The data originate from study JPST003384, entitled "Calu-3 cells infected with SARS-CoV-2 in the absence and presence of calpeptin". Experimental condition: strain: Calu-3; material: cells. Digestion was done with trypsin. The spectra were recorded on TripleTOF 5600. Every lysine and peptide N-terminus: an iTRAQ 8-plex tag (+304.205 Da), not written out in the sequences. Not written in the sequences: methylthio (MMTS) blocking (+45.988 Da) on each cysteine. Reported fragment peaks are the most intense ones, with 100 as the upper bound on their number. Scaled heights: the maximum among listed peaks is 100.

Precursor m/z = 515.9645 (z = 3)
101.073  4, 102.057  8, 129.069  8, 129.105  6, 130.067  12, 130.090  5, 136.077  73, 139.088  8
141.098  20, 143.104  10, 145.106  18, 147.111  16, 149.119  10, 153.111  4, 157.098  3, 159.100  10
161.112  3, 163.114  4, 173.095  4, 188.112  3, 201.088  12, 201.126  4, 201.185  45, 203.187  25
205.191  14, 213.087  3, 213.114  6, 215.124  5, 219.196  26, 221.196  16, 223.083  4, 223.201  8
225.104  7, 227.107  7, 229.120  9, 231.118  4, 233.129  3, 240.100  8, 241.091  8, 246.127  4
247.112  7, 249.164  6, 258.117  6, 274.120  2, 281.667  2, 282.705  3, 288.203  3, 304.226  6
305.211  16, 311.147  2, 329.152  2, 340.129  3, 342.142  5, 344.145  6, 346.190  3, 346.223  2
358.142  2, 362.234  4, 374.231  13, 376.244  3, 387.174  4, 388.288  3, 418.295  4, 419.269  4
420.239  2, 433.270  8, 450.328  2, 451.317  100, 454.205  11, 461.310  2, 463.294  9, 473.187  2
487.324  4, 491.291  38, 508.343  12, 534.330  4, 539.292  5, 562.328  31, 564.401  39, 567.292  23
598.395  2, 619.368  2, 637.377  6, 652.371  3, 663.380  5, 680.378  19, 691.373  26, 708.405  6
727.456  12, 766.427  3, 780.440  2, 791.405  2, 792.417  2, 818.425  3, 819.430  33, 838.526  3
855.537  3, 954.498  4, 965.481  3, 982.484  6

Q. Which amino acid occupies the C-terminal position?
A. Lysine, symbol K.

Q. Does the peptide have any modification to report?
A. No.

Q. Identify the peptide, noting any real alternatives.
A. WAEQYLK (99%)

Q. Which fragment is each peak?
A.
| m/z | ion |
|---|---|
| 136.077 | immonium Y |
| 282.705 | y2++ |
| 305.211 | intact tag |
| 451.317 | y1+ |
| 463.294 | a1+ |
| 491.291 | b1+ |
| 534.330 | a2+ |
| 562.328 | b2+ |
| 564.401 | y2+ |
| 663.380 | a3+ |
| 691.373 | b3+ |
| 727.456 | y3+ |
| 819.430 | b4+ |
| 954.498 | a5+ |
| 982.484 | b5+ |

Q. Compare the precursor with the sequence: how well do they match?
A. Error -6.2 ppm vs. calculated m/z 515.9677.